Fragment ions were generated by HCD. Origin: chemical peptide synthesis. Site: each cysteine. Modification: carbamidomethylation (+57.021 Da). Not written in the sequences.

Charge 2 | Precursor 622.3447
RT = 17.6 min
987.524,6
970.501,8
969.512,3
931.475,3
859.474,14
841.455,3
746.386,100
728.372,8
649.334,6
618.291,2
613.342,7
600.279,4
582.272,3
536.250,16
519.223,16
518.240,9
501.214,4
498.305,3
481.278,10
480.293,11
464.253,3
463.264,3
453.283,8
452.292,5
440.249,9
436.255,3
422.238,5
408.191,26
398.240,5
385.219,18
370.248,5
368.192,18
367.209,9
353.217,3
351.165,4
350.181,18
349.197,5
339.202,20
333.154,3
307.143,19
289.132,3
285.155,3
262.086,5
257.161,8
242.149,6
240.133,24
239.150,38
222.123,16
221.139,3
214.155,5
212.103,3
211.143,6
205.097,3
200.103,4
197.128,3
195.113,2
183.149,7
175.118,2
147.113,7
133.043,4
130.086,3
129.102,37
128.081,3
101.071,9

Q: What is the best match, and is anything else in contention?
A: QKQIPIQTCK
Probability correct: 99%

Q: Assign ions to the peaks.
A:
101.07 a1
129.10 y1-18
130.09 y1-17
133.04 immonium C(cam)
147.11 y1
183.15 internal IP-28
211.14 internal IP
214.16 internal QI-28
239.15 b2-18
240.13 b2-17
242.15 internal QI
257.16 b2
262.09 internal TC
289.13 y2-18
307.14 y2
339.20 internal QIP
367.21 b3-18
368.19 b3-17
385.22 b3
408.19 y3
440.25 internal PIQT
480.29 b4-18
481.28 b4-17
498.31 b4
518.24 y4-18
519.22 y4-17
536.25 y4
600.28 internal PIQTC
613.34 p-18^2
649.33 y5
728.37 y6-18
746.39 y6
841.46 y7-18
859.47 y7
969.51 y8-18
970.50 y8-17
987.52 y8

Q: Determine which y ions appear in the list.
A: y1, y2, y3, y4, y5, y6, y7 and y8.